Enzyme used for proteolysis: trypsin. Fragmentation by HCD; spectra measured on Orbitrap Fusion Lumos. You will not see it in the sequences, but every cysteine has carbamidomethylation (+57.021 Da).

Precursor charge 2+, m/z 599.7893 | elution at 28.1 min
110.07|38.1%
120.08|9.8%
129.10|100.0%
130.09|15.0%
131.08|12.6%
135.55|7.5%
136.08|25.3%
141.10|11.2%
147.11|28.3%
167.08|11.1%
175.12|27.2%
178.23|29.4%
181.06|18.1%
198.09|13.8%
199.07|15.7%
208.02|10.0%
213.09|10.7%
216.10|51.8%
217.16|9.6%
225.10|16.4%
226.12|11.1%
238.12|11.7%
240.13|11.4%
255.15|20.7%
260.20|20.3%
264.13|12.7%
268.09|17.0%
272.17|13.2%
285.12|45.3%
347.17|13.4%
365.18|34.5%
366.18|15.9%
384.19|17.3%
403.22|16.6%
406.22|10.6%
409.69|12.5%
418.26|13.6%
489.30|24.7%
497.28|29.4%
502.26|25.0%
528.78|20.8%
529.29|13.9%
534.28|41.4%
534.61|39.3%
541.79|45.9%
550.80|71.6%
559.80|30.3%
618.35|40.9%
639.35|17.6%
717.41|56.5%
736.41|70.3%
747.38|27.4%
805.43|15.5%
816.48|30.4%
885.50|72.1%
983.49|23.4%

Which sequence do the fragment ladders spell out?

The precursor's neutral mass is 1197.564 Da, given m/z 599.7893 and charge 2+.

Stepping through the y ions from the C-terminus, beginning from water plus a proton (19.018):
y1 147.11: +128.09 = K
y2 260.20: +113.09 = L/I
y4 418.26: +158.06 = a gap that may be A + S, or G + T (this step gives no order)
y5 489.30: +71.04 = A
y6 618.35: +129.05 = E
y7 717.41: +99.06 = V
y8 816.48: +99.07 = V
y9 983.49: +167.01 = S(+79.97)
Delta mass, final y ion to intact peptide (MH+): 215.08 = a gap that may be N + T, or Q + S (this step gives no order)

Reading, N- to C-terminus: <215.08>S[Phospho]VVEA<158.06>LK (unresolved stretches are given as masses). I and L are not distinguished.

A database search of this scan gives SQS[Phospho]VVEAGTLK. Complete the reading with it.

- SQ: calculated 215.091, observed 215.08
- GT: calculated 158.069, observed 158.06
The whole peptide comes to 1197.564 Da, against 1197.564 measured.

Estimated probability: 99%
Annotated peaks:
ion	m/z
y1-H2O	129.10
y1-NH3	130.09
y1	147.11
b2-H2O	198.09
b2-NH3	199.07
b2	216.10
y2	260.20
b3-H3PO4	285.12
b4-H3PO4	384.19
y4	418.26
y5	489.30
p-H3PO4(2+)	550.80
y6	618.35
y7	717.41
y8	816.48
y9-H3PO4	885.50
y9	983.49